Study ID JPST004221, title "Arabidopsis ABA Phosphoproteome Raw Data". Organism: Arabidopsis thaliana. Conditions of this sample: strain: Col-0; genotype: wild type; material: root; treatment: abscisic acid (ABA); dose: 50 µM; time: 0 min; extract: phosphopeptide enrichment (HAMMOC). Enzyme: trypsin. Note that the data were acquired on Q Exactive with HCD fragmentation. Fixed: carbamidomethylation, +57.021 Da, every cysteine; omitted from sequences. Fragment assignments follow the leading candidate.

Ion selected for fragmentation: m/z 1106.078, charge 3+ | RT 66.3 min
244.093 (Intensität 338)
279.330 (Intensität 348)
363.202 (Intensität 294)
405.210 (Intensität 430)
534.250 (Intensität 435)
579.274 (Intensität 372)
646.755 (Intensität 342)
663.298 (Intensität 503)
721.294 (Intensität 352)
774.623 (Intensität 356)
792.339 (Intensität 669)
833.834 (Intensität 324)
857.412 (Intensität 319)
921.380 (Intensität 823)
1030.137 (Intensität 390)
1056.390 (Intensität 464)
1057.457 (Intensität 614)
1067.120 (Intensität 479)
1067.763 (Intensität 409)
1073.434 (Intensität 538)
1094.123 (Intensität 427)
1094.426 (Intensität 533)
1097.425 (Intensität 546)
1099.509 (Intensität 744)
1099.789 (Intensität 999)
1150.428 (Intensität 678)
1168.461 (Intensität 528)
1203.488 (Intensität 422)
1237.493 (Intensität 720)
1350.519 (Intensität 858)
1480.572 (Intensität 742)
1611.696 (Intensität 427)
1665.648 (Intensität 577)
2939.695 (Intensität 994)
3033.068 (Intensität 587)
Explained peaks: y3 +TER = 405.210, y4 +E = 534.250, y5 +E = 663.298, y6 +E = 792.339, y7 +E = 921.380, y11 = 1350.519, b10 = 1168.461, y25-NH3 = 3033.068, b10-H2O = 1150.428, b18-H3PO4^2+ = 1056.390, precursor-H3PO4^3+ = 1073.434
Best candidate: EHGEEDDENIS[+79.9663]MIEEENEGEEEEETER [0.90]
Elemental formula: C126H191N34O67PS
Monoisotopic mass: 3315.2042 Da
Intensity explained: 35%
Bonds covered: 7 of 26
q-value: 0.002
Order not shown by the fragments: E1-I10, S11-E16, N17-E20, T25-R27